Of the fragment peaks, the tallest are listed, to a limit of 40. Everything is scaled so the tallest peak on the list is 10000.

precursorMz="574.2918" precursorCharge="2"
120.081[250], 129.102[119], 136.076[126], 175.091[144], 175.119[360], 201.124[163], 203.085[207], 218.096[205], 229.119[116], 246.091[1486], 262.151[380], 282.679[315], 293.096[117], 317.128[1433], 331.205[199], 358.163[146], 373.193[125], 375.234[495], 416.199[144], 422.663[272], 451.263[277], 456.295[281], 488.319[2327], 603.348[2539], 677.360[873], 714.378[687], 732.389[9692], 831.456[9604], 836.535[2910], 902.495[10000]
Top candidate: [Carbamyl]-AMAVEDIISR (good)
Modified residues: carbamylation on the N-terminus
Elemental formula: C47H82N14O17S
Calculated mass: 1146.5703 Da
Share of listed intensity explained: 87%
Protein match: Complement component C8 alpha chain (C8A, P07357)
Location: 413-422
Organism: Homo sapiens
Neutral mass: 1146.569 Da
Ion assignments: {"MA-CO internal": 175.09, "y1": 175.12, "IS internal": 201.12, "MA internal": 203.09, "a2": 218.10, "VE internal": 229.12, "b2": 246.09, "y2": 262.15, "b3": 317.13, "EDI internal": 358.16, "y3": 375.23, "b4": 416.20, "y4": 488.32, "y5": 603.35, "y6-H2O": 714.38, "y6": 732.39, "y7": 831.46, "y8": 902.50}

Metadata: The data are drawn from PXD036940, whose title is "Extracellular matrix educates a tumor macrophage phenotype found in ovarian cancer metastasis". The sample was sourced from Homo sapiens. Sample details: clinical group: ovarian cancer metastasis; extract: ECM enrichment, urea solubilization, trypsin digest. The proteins underwent trypsin digestion. Spectra were acquired on Q Exactive.